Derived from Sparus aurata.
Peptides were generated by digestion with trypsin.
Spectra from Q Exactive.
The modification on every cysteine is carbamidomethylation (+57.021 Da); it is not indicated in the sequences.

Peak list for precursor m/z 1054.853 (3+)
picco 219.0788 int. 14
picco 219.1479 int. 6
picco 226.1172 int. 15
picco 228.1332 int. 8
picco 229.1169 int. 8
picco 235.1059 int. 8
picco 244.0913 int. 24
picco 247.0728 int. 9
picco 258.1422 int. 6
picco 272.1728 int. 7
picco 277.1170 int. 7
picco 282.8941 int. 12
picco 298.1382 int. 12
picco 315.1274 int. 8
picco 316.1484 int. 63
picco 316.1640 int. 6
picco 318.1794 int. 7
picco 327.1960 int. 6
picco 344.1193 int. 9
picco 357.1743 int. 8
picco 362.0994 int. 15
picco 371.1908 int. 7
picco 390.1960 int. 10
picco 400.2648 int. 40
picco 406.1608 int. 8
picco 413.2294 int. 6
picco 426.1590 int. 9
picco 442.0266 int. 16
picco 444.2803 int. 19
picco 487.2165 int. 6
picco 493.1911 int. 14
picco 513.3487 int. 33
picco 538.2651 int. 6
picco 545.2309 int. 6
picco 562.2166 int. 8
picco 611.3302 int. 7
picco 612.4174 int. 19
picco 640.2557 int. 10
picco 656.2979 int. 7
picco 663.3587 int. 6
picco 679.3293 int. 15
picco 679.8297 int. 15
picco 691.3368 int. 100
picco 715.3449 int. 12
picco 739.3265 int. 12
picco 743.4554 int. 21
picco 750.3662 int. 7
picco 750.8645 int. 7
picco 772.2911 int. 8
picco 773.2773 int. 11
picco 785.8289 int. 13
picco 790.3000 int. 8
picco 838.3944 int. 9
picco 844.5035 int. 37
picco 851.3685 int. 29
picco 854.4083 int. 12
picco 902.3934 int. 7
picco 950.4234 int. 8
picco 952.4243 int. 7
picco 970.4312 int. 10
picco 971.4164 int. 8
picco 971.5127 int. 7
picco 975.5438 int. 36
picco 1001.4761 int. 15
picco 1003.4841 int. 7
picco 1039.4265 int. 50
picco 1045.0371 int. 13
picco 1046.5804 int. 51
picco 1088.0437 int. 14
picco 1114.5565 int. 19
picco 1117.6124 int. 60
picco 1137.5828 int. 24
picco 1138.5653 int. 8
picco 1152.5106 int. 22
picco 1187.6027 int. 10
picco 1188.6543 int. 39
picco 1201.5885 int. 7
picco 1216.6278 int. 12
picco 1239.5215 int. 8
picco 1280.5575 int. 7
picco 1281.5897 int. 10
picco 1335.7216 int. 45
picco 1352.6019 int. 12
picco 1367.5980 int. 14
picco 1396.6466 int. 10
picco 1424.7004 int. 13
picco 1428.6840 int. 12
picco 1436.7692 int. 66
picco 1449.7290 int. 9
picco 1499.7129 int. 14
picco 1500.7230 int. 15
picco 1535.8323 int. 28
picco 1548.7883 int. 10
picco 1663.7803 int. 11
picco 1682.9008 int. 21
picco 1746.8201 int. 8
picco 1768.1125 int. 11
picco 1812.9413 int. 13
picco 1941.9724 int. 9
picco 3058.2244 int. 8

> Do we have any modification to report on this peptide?
None.

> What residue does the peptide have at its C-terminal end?
The residue is lysine (K).

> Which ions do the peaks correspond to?
y3 400.2648; y4 513.3487; y5 612.4174; y6 743.4554; y7 844.5035; y8 975.5438; y9 1046.5804; y10 1117.6124; y11 1188.6543; y12 1335.7216; y13 1436.7692; y14 1535.8323; y15 1682.9008; y19^2 1088.0437; y20^2 1137.5828; b3 316.1484; b5 562.2166; b8 790.3000; b3-H2O 298.1382; b8-H2O 772.2911; b8-NH3 773.2773; b10-H2O 970.4312; b10-NH3 971.4164; b28-H2O^2 1499.7129; internal DM-CO 219.0788; internal LD 229.1169; internal SF 235.1059; internal DM 247.0728; internal FE 277.1170; internal DGNG 344.1193; internal DMD 362.0994; internal FEE 406.1608; internal SFEE 493.1911

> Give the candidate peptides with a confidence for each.
SLDMDGNGVVSFEEFVTFAAAMTMVLPRK - 99%

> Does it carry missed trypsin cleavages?
1; cleavage was missed after R28.

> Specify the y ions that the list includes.
y3, y4, y5, y6, y7, y8, y9, y10, y11, y12, y13, y14, y15, y19 and y20.